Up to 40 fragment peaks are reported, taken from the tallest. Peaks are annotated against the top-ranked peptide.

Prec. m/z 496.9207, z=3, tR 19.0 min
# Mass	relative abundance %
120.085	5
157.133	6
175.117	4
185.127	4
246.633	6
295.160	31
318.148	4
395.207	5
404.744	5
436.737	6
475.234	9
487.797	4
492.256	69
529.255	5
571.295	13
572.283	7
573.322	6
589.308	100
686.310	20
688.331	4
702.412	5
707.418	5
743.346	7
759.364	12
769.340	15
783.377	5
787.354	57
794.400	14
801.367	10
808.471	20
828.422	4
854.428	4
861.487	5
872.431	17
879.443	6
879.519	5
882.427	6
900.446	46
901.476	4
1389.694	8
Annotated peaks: 175.117 y1, 395.207 y3, 492.256 y4, 246.633 y4^2+, 589.308 y5, 295.160 y5^2+, 1389.694 y12, 686.310 b6, 787.354 b7, 900.446 b8, 475.234 y4-NH3, 572.283 y5-NH3, 769.340 b7-H2O, 882.427 b8-H2O, 759.364 a7, 318.148 PGY internal
Assignment: VGEREDTLPPGYR
Confidence: 99%
PTMs: none
Monoisotopic mass: 1487.7369 Da
Error: +2.3 ppm
Share of listed intensity explained: 70%
Backbone bonds with an ion: 7 of 12
Residues whose order the peaks leave open: G2-D6, G11-Y12

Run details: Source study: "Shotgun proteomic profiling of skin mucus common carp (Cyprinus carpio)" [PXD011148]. The sample was sourced from Cyprinus carpio. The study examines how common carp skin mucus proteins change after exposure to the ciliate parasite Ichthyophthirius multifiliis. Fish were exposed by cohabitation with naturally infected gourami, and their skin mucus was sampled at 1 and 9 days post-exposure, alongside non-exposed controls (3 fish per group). Sample conditions: material: skin mucus; treatment: Ichthyophthirius multifiliis exposure by cohabitation; time: 1 day post-exposure; group: exposed 1 day. Proteolysis: trypsin. The spectra were recorded on TripleTOF 5600.